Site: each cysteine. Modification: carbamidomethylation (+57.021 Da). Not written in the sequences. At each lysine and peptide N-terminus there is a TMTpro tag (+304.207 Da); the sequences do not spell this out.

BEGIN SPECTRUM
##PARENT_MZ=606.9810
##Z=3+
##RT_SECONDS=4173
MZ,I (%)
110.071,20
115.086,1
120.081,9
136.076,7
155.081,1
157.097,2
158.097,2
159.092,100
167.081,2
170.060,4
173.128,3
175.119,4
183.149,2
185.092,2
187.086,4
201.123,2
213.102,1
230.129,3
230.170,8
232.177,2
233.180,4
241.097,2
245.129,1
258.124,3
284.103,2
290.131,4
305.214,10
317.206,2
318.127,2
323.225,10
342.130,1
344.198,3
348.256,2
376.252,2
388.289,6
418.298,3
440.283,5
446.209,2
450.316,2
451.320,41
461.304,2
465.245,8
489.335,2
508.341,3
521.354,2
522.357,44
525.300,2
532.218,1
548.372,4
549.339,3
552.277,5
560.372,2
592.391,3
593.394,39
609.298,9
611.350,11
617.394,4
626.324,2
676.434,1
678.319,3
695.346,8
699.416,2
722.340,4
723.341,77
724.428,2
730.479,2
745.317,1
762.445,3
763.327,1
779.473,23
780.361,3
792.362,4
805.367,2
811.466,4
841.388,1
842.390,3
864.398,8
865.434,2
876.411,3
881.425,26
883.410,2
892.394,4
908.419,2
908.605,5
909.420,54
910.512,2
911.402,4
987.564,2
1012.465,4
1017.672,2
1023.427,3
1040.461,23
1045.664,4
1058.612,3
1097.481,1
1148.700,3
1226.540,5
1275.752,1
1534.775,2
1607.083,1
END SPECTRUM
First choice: CSGNWMWAAK 99%
Molecular formula: C69[13C]14H125N17[15N]4O20S2; Monoisotopic mass: 1817.9202 Da; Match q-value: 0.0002; Protein's organism: Rattus norvegicus
Peak labels: 159.092 = imm. W, 230.129 = internal WA-CO, 258.124 = internal WA, 290.131 = internal WM-CO, 305.214 = cleaved tag, 318.127 = internal WM, 451.320 = y1, 465.245 = b1, 522.357 = y2, 552.277 = b2, 593.394 = y3, 609.298 = b3, 695.346 = a4, 723.341 = b4, 762.445 = y4-NH3, 779.473 = y4, 881.425 = a5, 892.394 = b5-NH3, 909.420 = b5, 910.512 = y5, 1012.465 = a6, 1023.427 = b6-NH3, 1040.461 = b6, 1226.540 = b7

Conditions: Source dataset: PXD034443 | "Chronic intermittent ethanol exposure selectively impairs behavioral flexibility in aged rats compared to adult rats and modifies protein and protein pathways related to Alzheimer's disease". The sample material stems from Rattus norvegicus. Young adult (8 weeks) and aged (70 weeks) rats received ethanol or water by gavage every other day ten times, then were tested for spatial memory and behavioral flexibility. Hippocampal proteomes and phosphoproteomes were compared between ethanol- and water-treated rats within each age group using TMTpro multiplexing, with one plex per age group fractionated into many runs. The sample: material: hippocampus; time: young adult (8 weeks old at start); tmt mix: ethanol gavage and water gavage rats; fraction: 17. Proteins were subjected to digestion with trypsin. The mass spectrometer was Q Exactive HF.